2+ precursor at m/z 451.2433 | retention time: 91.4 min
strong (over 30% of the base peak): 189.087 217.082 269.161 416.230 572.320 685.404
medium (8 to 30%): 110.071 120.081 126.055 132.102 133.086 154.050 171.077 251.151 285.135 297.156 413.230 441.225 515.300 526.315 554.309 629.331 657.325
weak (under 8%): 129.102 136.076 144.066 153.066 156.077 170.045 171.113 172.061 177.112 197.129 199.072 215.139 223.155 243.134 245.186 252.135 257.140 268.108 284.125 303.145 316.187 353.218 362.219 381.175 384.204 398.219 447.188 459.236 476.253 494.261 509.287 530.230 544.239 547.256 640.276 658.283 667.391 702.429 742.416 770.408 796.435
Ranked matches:
1) SEIGVFHL	99%
Mods: none | Formula: C42H64N10O12 | Monoisotopic mass: 900.4705 Da | Backbone bonds with an ion: 6 of 7 | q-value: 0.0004 | From protein: SH3KBP1-binding protein 1 (SHKBP1, Q8TBC3) | Position in protein: 279-286 | Residues whose order the peaks leave open: S1-E2
Fragment ions:
110.07,imm(H)
120.08,imm(F)
132.10,y1
171.11,internal IG
189.09,a2
199.07,b2-H2O
215.14,internal EI-CO
217.08,b2
243.13,internal EI
251.15,y2-H2O
257.14,internal FH-CO
269.16,y2
285.14,internal FH
384.20,internal VFH
398.22,y3-H2O
416.23,y3
441.23,internal GVFH
515.30,y4
572.32,y5
685.40,y6
796.44,y7-H2O

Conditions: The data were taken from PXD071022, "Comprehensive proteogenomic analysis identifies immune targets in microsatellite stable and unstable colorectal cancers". The sample is from Homo sapiens. Enzyme: none (no digestion step). Acquisition was done on Orbitrap Ascend.